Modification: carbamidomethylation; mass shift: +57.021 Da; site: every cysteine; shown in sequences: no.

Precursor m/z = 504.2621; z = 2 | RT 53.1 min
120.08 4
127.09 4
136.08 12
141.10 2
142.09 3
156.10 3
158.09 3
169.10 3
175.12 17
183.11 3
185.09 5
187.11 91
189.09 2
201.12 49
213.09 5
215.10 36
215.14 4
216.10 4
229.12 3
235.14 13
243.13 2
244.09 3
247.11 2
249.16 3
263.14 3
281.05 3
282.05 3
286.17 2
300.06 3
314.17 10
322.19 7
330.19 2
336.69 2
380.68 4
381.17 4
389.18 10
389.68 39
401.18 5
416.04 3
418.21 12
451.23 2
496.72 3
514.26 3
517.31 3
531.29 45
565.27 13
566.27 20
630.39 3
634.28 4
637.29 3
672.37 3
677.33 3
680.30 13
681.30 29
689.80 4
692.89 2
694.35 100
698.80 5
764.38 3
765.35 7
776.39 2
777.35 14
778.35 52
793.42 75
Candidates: {"DVVYLNER": "99%"}
Modifications: none
Chemical formula: C44H70N12O15
Error: +1.3 ppm
Matched intensity: 55%
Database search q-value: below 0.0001
Source protein: Sensor-like histidine kinase SenX3 (senX3, P9WGK5)
Taxon: Mycobacterium tuberculosis
Assignments: Imm-Y = 136.08; y1-17 = 158.09; y1 = 175.12; a2 = 187.11; b2 = 215.10; int. NE-28 = 216.10; int. VY-28 = 235.14; int. NE = 244.09; int. VY = 263.14; b3 = 314.17; y3-17 = 401.18; y3 = 418.21; y4-17 = 514.26; y4 = 531.29; y5-17 = 677.33; y5 = 694.35; y6-17 = 776.39; y6 = 793.42

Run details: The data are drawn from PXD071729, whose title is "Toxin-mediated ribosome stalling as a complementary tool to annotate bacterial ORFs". Sample origin: Mycobacterium tuberculosis H37Rv. Digestion enzyme: trypsin. Source instrument: Orbitrap Eclipse.